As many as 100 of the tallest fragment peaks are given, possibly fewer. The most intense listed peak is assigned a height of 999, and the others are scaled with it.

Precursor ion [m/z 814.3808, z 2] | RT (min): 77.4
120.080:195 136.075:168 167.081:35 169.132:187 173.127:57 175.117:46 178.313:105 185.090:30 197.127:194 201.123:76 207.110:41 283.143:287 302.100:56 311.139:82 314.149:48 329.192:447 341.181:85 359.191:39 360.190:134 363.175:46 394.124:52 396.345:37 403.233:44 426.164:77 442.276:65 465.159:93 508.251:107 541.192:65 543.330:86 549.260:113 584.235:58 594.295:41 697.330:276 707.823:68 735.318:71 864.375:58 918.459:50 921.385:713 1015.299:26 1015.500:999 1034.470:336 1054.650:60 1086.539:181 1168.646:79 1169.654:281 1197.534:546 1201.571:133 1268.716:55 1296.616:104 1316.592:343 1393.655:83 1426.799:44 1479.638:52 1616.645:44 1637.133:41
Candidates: {"FSPVYLGEADWGMR": "almost certain"}
Modifications: none; Elemental formula: C75H106N18O21S; Calculated mass: 1626.7501 Da; Error: -1.9 ppm; Explained intensity: 38%; Order taken from the database: F1-S2, A9-D10, G12-M13
Fragment assignments: 175.117 y1, 363.175 y3, 549.260 y4, 735.318 y6, 864.375 y7, 921.385 y8, 1034.470 y9, 1197.534 y10, 1296.616 y11, 1393.655 y12, 697.330 y12²⁺, 594.295 b5, 314.149 b3-H2O, 207.110 a2, 360.190 int(PVY), 120.080 imm(F), 136.075 imm(Y)

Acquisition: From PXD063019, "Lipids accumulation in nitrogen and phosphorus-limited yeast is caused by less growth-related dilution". The study's record names Yarrowia lipolytica and Rhodotorula toruloides. The sample: strain: IFO0880; material: cells; method: label-free data-dependent acquisition, Orbitrap Fusion Lumos. Protein cleavage by trypsin. Ions fragmented via HCD.